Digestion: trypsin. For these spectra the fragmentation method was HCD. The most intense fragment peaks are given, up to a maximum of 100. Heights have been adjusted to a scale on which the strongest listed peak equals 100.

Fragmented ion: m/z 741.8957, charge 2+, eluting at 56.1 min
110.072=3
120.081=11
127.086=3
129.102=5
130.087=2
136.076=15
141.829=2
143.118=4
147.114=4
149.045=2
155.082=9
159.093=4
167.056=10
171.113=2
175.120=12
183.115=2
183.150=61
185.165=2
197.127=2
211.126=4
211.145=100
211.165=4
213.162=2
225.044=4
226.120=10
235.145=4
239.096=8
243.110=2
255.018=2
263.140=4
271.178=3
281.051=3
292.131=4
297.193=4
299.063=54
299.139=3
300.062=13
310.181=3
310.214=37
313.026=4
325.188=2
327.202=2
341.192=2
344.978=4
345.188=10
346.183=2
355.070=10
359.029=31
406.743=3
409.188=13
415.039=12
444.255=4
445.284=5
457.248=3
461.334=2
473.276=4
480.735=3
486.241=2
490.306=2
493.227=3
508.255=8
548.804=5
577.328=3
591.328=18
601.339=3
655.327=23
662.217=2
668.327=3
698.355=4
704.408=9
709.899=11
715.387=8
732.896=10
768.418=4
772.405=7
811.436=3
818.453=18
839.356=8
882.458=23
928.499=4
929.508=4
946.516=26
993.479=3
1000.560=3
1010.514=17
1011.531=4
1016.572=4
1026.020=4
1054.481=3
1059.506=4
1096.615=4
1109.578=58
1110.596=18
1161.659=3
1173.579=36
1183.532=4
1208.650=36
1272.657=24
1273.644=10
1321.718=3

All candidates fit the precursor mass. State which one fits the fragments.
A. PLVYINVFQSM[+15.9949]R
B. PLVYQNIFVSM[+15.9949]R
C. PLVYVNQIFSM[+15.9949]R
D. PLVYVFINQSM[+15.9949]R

It is B, PLVYQNIFVSM[+15.9949]R. Matching b and y ions: 8 for A, 14 for B, 8 for C and 8 for D.

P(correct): 0.99
Fragment assignments:
120.081,Imm-F
136.076,Imm-Y
175.120,y1
183.150,a2
185.165,int. LV-CO
211.145,b2
213.162,int. LV
235.145,int. VY-CO
243.110,int. QN
263.140,int. VY
292.131,int. YQ
310.214,b3
345.188,y3-CH4SO
409.188,y3
444.255,y4-CH4SO
445.284,a4
473.276,b4
508.255,y4
591.328,y5-CH4SO
601.339,b5
655.327,y5
698.355,b6-NH3
704.408,y6-CH4SO
709.899,p-CH4SO(2+)
715.387,b6
732.896,p-H2O(2+)
768.418,y6
811.436,b7-NH3
818.453,y7-CH4SO
882.458,y7
946.516,y8-CH4SO
993.479,y8-NH3
1010.514,y8
1109.578,y9-CH4SO
1173.579,y9
1208.650,y10-CH4SO
1272.657,y10